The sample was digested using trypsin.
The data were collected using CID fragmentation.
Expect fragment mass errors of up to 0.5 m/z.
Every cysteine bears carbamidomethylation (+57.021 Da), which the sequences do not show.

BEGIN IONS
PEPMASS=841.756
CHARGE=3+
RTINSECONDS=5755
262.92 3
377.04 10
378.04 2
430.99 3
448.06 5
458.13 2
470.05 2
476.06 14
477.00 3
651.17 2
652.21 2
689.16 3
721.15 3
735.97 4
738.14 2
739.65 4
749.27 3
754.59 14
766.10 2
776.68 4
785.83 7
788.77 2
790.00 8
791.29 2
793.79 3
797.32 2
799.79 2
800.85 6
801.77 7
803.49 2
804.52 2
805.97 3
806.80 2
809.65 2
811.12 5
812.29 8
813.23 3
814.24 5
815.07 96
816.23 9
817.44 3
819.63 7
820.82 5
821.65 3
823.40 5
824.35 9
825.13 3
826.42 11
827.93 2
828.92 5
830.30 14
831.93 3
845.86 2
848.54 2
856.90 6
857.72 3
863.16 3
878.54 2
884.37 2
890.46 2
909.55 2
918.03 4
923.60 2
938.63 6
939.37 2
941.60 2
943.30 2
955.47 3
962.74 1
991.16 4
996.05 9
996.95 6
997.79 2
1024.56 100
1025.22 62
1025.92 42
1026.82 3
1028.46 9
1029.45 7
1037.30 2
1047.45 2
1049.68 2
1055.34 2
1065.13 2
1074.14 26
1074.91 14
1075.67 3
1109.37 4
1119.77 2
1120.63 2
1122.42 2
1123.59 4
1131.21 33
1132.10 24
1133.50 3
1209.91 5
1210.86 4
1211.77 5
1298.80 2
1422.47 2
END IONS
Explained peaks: 735.97 y13++, 938.63 y16++ +YIE, 996.05 y17++ +D, 1024.56 y18++ +G, 1074.14 y19++ +V, 1131.21 y20++ +N, 754.59 y20+++, 377.04 b3+ +DFN, 476.06 b4+ +V, 804.52 b14++, 918.03 b16++ +NL, 378.04 b3+ M+1, 477.00 b4+ M+1
Ranked matches:
1. DFNVGDYIEAVLDRNLAENISR | confident, 99%
PTMs: none
Elemental formula: C109H171N31O38
Matched intensity: 30%
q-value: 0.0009
Observed mass: 2522.246 Da
Residues the ladder does not order: D1-F2, Y7-E9, A10-R14, N15-L16, A17-R22